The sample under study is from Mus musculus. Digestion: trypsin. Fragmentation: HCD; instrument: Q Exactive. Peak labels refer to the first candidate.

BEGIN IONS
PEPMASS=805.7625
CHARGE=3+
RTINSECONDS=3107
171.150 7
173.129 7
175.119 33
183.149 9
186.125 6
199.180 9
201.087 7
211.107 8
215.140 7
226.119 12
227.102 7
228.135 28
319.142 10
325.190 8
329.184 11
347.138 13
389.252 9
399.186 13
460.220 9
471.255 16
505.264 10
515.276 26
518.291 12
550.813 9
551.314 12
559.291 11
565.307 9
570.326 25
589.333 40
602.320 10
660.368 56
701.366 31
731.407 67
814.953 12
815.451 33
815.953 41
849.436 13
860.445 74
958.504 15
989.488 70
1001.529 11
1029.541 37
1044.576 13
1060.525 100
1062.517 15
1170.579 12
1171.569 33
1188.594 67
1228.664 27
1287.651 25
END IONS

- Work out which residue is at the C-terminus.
  R (arginine).

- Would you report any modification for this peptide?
  No, none.

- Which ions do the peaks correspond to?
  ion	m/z
y1	175.119
y3	389.252
y4	518.291
y5	589.333
y6	660.368
y7	731.407
y8	860.445
y9	989.488
y10	1060.525
y11	1188.594
y12	1287.651
b4	471.255
b5	570.326
b6	701.366
b8	958.504
b9	1029.541
b9²⁺	515.276
y3-H2O²⁺	186.125
y11-H2O	1170.579
y11-NH3	1171.569
y16-NH3²⁺	849.436
b2-NH3	226.119
EA internal	201.087
IT internal	215.140
NL internal	228.135
KEA internal	329.184
MKEA internal	460.220

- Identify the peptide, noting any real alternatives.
  KNLDVMKEAVVQAEEAAAEITR
Posterior probability: 99%

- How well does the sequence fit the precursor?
  The calculated m/z is 805.7565, so the error is +7.5 ppm.

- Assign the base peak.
  What appears at m/z 1060.525 is y10, namely the last 10 residues (AEEAAAEITR), charge 1+.

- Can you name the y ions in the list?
  y1, y3, y4, y5, y6, y7, y8, y9, y10, y11 and y12.

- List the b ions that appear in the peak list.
  b4, b5, b6, b8 and b9.